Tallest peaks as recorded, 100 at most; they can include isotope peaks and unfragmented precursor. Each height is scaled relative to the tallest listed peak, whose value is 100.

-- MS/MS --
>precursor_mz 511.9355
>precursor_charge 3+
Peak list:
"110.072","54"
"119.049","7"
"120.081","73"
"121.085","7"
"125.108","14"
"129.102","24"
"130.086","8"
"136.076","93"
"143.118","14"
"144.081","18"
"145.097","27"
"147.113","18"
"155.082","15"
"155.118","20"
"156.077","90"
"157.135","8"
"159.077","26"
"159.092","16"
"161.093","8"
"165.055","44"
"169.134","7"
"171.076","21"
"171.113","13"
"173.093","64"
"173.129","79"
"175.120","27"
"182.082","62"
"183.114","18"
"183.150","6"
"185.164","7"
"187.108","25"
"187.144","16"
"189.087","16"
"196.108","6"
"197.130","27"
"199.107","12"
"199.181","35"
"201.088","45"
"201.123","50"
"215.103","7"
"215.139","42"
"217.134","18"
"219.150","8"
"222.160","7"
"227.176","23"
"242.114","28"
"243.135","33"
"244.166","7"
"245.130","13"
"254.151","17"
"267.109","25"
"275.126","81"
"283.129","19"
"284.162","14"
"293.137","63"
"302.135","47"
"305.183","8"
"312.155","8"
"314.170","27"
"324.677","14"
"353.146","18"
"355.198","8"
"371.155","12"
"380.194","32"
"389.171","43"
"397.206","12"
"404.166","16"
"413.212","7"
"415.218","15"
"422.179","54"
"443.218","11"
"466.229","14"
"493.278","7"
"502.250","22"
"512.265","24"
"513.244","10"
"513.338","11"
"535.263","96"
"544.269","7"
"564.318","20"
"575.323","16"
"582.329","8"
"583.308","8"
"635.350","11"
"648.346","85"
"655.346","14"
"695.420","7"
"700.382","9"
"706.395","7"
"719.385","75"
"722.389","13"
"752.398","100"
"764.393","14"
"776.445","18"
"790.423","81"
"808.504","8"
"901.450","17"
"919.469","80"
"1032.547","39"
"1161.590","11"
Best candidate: LSTAEIEAALIEHH
Assignment confidence: confident, 99%
Other possibilities: nothing close
Modifications: none
Formula: C67H108N18O23
Theoretical neutral mass: 1532.7835 Da
Mass error: +0.8 ppm
Matched intensity: 44%
Bonds covered: 11 of 13
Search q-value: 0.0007
Fragment assignments: [(110.072, "imm. H"), (156.077, "y1"), (173.129, "a2"), (183.114, "b2-H2O"), (201.123, "b2"), (275.126, "y2-H2O"), (284.162, "b3-H2O"), (293.137, "y2"), (302.135, "int TAE"), (314.170, "int AEI"), (324.677, "y5 2+"), (355.198, "b4-H2O"), (380.194, "int IEH"), (404.166, "y3-H2O"), (415.218, "int TAEI"), (422.179, "y3"), (443.218, "int AEIE"), (493.278, "int LIEH"), (502.250, "b5"), (535.263, "y4"), (648.346, "y5"), (719.385, "y6"), (790.423, "y7"), (901.450, "y8-H2O"), (919.469, "y8"), (1032.547, "y9"), (1161.590, "y10")]

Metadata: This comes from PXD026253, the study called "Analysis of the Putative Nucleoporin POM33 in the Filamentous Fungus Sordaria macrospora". The sample was prepared from Sordaria macrospora. Sample conditions: material: mycelium; medium: biomalt maize medium (BMM), liquid; time: 3 days growth; extract: anti-TagRFP-T pulldown, in-gel tryptic digest. Proteins were digested with trypsin. Acquired on Q Exactive HF. The peak lists were processed by MaxQuant, which moves fragments of known charge to their 1+ m/z.